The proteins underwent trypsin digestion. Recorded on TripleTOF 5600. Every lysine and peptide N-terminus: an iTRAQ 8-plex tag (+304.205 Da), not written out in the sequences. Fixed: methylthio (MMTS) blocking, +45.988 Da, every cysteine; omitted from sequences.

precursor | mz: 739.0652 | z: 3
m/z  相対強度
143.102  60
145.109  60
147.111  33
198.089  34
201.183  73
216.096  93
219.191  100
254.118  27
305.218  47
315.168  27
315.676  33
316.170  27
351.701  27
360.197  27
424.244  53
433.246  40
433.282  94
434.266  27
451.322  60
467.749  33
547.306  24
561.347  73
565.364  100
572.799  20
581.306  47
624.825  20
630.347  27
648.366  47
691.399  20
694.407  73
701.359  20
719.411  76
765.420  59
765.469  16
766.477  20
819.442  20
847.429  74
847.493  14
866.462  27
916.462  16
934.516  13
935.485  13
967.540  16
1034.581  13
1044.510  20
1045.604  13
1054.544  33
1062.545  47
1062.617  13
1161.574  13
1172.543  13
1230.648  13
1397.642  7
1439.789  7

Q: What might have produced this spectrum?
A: QQSAQSQVSTTAENK (confidence 99%)

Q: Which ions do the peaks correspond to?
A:
int SQV: 315.168
y1: 451.322
y2: 565.364
b3-H2O: 630.347
b3: 648.366
y3: 694.407
b4: 719.411
y6: 967.540
b7: 1062.545
b9-H2O: 1230.648

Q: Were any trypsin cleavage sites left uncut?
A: There are none.